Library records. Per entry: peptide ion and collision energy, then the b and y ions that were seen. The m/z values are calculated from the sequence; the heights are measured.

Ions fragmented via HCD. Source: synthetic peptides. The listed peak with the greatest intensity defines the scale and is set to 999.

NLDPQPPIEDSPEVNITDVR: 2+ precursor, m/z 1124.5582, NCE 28
175.1190 10 y1
228.1343 60 b2
274.1874 50 y2
343.1612 50 b3
389.2143 10 y3
440.2140 20 b4
490.2620 20 y4
568.2725 60 b5
665.3253 20 b6
717.3890 30 y6
792.3992 10 y14^2+
816.4574 10 y7
840.9256 999 y15^2+
875.4622 10 b8
953.4813 290 y17^2+
1010.9948 70 y18^2+
1042.5527 40 y9
1129.5848 50 y10
1244.6117 40 y11
1373.6543 50 y12
1583.7911 50 y14
1680.8439 230 y15
1905.9552 20 y17

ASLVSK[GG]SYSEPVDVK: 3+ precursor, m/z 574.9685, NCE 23
147.1128 90 y1
159.0764 170 b2
246.1812 190 y2
272.1605 160 b3
279.1683 150 y5^2+
371.2289 200 b4
468.7373 40 y8^2+
557.3293 639 y5
583.7880 80 b10^2+
633.3223 150 y10^2+
676.8383 929 y11^2+
686.3719 140 y6
726.3724 999 y12^2+
773.4039 450 y7
782.9145 549 y13^2+
787.4308 60 b7
788.8963 50 b14^2+
826.4305 140 y14^2+
936.4673 130 y8
950.4942 80 b8
1023.4993 190 y9

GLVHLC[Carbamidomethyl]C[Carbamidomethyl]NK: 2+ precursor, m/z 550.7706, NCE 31
147.1128 330 y1
171.1128 230 b2
407.2401 280 b4
416.1837 999 y6^2+
421.1864 80 y3
465.7178 360 y7^2+
520.3242 100 b5
522.2599 519 y8^2+
581.2170 350 y4
680.3549 110 b6
694.3011 619 y5
831.3600 729 y6
930.4284 200 y7
954.4284 60 b8

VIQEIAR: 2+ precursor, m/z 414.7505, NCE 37
175.1190 410 y1
213.1598 70 b2
246.1561 210 y2
359.2401 320 y3
488.2827 350 y4
616.3413 999 y5
729.4254 190 y6

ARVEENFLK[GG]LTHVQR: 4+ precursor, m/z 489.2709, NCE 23
175.1190 10 y1
228.1455 10 b2
270.1561 30 y4^2+
293.1532 30 b5^2+
303.1775 30 y2
320.6799 50 y5^2+
327.2139 10 b3
332.5297 10 y7^3+
350.1747 90 b6^2+
370.2244 110 y8^3+
377.2219 100 y6^2+
402.2459 50 y3
419.2472 170 y9^3+
423.7089 130 b7^2+
456.2565 110 b4
457.2615 110 y10^3+
480.2509 60 b8^2+
498.2909 999 y7^2+
500.2757 20 y11^3+
518.2792 20 b12^3+
539.3049 30 y4
554.8329 969 y8^2+
585.2991 190 b5
601.3198 10 b9^2+
628.3671 310 y9^2+
640.3525 40 y5
685.3886 70 y10^2+
699.3420 440 b6
753.4366 20 y6
846.4105 210 b7
959.4945 20 b8

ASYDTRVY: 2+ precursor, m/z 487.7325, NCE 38
159.0764 110 b2
182.0812 60 y1
281.1496 40 y2
437.2507 50 y3
538.2984 999 y4
653.3253 619 y5
694.3155 40 b6
816.3887 250 y6
903.4207 150 y7

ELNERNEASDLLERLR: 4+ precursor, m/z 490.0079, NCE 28
175.1190 20 y1
222.6557 20 y3^2+
243.1339 30 b2
334.5294 30 y8^3+
343.7190 30 y5^2+
400.2610 190 y6^2+
457.7745 160 y7^2+
491.2707 240 y12^3+
501.2906 829 y8^2+
534.2849 280 y13^3+
536.8091 519 y9^2+
572.2992 999 y14^3+
601.3304 80 y10^2+
609.9939 90 y15^3+
658.3519 50 y11^2+

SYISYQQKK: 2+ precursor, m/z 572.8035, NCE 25
147.1128 70 y1
251.1026 689 b2
275.2078 40 y2
364.1867 150 b3
391.2138 60 y6^2+
403.2664 40 y3
447.7558 559 y7^2+
451.2187 70 b4
529.2875 100 y8^2+
531.3250 70 y4
694.3882 220 y5
742.3406 20 b6
781.4203 999 y6
894.5043 639 y7
998.4942 20 b8

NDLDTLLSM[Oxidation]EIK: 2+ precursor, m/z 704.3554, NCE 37
147.1128 150 y1
230.0771 999 b2
260.1969 210 y2
343.1612 370 b3
389.2395 90 y3
425.2411 40 y7^2+
458.1881 80 b4
536.2748 120 y4
559.2358 30 b5
623.3069 410 y5
736.3909 340 y6
849.4750 120 y7
950.5227 160 y8
1065.5497 180 y9
1178.6337 40 y10

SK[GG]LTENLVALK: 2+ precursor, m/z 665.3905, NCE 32
147.1128 170 y1
260.1969 120 y2
329.2183 20 y6^2+
330.1772 220 b2
331.2340 280 y3
430.3024 120 y4
443.2613 220 b3
444.2635 30 y8^2+
450.7429 20 b7^2+
500.2771 20 b8^2+
543.3865 40 y5
544.3090 30 b4
621.8745 60 y10^2+
657.4294 100 y6
673.3515 20 b5
786.4720 170 y7
787.3945 30 b6
887.5197 649 y8
900.4785 90 b7
999.5469 50 b8
1000.6037 999 y9
1070.5841 50 b9
1183.6681 10 b10